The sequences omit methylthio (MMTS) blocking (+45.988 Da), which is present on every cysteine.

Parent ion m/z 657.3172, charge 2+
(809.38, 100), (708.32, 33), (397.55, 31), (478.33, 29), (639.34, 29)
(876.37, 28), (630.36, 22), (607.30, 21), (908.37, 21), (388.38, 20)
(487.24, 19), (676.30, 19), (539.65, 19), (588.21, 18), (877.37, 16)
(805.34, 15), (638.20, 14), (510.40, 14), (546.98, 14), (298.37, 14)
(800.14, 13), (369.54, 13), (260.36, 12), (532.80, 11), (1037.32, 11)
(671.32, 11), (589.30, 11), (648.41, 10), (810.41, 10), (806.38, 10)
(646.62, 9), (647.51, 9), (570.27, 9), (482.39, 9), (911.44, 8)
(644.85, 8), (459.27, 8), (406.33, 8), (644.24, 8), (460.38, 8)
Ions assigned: 406.33 = b3, 478.33 = y4, 487.24 = b4-H2O, 588.21 = b5-H2O, 607.30 = y5, 648.41 = precursor-H2O^2, 708.32 = y6, 809.38 = y7, 810.41 = y7 iso1, 908.37 = y8
Peptide candidates:
1. EFEVTTEPYAK | secure, 99%
PTMs: none
Chemical formula: C60H88N12O21
Monoisotopic mass: 1312.6187 Da
Bonds covered: 5 of 10
Source protein: Ig-like domain-containing protein (BEMITA_LOCUS14338, A0A9P0APS0)
Neutral mass: 1312.620 Da

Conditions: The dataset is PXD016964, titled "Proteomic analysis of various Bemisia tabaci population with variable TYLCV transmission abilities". The sample material stems from Bemisia tabaci. The sample: material: whole adult insects; medium: cotton seedlings. Proteolysis: trypsin. Instrument of acquisition: LTQ Orbitrap Velos. Fragment m/z values are accurate only to about 0.5.